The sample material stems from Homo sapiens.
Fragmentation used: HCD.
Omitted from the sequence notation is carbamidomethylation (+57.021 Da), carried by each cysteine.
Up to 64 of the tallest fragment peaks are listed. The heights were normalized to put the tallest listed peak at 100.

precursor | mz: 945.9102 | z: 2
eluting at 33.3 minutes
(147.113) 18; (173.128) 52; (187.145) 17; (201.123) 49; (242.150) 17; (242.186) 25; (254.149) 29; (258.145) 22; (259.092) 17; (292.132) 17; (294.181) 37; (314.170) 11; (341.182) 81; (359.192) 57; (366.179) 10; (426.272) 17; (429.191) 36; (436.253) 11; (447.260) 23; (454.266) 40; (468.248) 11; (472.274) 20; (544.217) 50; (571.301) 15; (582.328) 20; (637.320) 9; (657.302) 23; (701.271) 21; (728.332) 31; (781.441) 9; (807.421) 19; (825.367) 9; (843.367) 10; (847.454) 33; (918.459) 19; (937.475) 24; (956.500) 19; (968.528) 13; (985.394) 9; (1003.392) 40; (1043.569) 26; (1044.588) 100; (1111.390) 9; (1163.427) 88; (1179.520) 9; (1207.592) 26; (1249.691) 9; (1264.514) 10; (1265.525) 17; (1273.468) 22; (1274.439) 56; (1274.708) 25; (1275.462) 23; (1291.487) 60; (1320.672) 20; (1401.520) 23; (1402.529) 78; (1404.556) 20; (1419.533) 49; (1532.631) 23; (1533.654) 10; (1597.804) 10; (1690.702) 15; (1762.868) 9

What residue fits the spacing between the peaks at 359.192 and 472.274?
Observed 113.082, residue mass 113.084, matched to leucine or isoleucine (L/I).

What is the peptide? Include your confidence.
SLGTIQQCCDAIDHLC
Conf.: 99%

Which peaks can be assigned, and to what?
173.13 -> a2, 201.12 -> b2, 242.15 -> internal IQ, 258.15 -> b3, 292.13 -> y2, 341.18 -> b4-H2O, 359.19 -> b4, 366.18 -> internal IDH, 429.19 -> y3, 454.27 -> b5-H2O, 472.27 -> b5, 544.22 -> y4, 582.33 -> b6-H2O, 657.30 -> y5, 701.27 -> y11-H2O++, 728.33 -> y6, 843.37 -> y7, 985.39 -> y8-H2O, 1003.39 -> y8, 1163.43 -> y9, 1273.47 -> y10-H2O, 1291.49 -> y10, 1402.53 -> y11-NH3, 1419.53 -> y11, 1532.63 -> y12, 1690.70 -> y14

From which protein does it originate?
DNA-dependent protein kinase catalytic subunit (PRKDC, P78527), residues 1120 to 1135.

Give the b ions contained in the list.
b2, b3, b4 and b5.

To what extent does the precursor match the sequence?
Taking 945.9108 as the calculated m/z, the error equals -0.6 ppm.